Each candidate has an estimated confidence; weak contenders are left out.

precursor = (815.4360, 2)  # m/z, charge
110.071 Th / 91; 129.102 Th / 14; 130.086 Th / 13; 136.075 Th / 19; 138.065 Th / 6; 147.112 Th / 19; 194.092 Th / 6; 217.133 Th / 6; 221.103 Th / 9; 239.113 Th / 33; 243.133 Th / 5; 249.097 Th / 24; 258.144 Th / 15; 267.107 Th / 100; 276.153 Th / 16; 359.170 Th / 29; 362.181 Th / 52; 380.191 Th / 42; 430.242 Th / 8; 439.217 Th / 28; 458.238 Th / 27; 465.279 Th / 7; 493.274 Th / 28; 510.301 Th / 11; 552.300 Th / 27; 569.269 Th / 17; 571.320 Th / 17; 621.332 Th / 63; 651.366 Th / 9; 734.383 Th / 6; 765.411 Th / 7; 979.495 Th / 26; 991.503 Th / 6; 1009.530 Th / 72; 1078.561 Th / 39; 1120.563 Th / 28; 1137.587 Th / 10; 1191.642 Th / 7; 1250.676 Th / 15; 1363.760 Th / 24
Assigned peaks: 110.07: H immonium; 129.10: y1-H2O; 130.09: y1-NH3; 136.08: Y immonium; 147.11: y1; 239.11: a2; 243.13: int EL; 249.10: b2-H2O; 258.14: y2-H2O; 267.11: b2; 276.15: y2; 359.17: int PFN; 362.18: b3-H2O; 380.19: b3; 439.22: y3; 458.24: int PFNV; 465.28: a4; 493.27: b4; 552.30: y4; 571.32: int PFNVL; 621.33: b5; 651.37: y5; 734.38: int PFNVLY; 765.41: y6; 979.50: b8; 1009.53: y8; 1078.56: b9; 1120.56: y9-NH3; 1137.59: y9; 1191.64: b10; 1250.68: y10; 1363.76: y11
Sequence: HELLQPFNVLYEK
Posterior probability: 99%
Other possibilities: none found
Mods: none; Elemental formula: C77H116N18O21; Monoisotopic mass: 1628.8562 Da; Mass error: +0.7 ppm; Backbone bonds with an ion: 10 of 12; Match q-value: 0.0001; Source protein: Proliferation-associated protein 2G4 (PA2G4, Q9UQ80); Position in protein: 299-311; Protein's organism: Homo sapiens; Measured neutral mass: 1628.857 Da

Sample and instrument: Sample from Homo sapiens. Experimental condition: strain: peripheral blood mononuclear cells; material: whole cell lysate; extract: affinity pull-down on immobilised UNC0965 (biotinylated UNC0638). The protease here was trypsin. The mass spectrometer was Q Exactive. Peaks come from MaxQuant's processed lists, in which most multiply charged fragments are given as 1+.